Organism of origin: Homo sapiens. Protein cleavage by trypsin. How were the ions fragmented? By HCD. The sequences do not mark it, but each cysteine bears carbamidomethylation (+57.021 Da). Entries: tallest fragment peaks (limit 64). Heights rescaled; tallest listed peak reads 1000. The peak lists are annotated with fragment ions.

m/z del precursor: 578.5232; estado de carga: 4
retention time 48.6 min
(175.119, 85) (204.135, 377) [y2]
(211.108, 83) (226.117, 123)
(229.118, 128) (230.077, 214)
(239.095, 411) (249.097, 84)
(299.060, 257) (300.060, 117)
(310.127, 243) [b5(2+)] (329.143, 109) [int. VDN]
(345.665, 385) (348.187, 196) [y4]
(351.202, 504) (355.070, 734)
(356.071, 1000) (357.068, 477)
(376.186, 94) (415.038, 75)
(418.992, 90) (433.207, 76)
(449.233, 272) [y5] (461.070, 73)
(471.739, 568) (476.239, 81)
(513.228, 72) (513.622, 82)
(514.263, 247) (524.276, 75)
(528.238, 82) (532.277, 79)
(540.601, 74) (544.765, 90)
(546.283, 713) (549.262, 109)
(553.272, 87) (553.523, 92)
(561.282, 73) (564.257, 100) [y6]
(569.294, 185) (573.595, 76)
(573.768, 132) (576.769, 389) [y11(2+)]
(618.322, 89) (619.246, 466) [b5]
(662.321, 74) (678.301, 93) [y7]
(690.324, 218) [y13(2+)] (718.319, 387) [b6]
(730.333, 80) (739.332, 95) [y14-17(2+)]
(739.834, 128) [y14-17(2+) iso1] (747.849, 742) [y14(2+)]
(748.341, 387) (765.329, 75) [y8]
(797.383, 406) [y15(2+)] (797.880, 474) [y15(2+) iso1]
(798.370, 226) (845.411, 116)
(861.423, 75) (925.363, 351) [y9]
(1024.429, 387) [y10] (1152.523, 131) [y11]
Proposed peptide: SKENCVVDNIKVCSNDTGSGK (0.99)
Formula: C91H155N29O37S2 | Theoretical neutral mass: 2310.0580 Da | Protein match: DNA-directed RNA polymerase I subunit RPA2 (POLR1B, Q9H9Y6) | Protein positions: 843-863 | Taxon: Homo sapiens | Measured neutral mass: 2310.064 Da | Order not fixed by the main ion series: S1-C5, N9-I10, G18-S19, G20-K21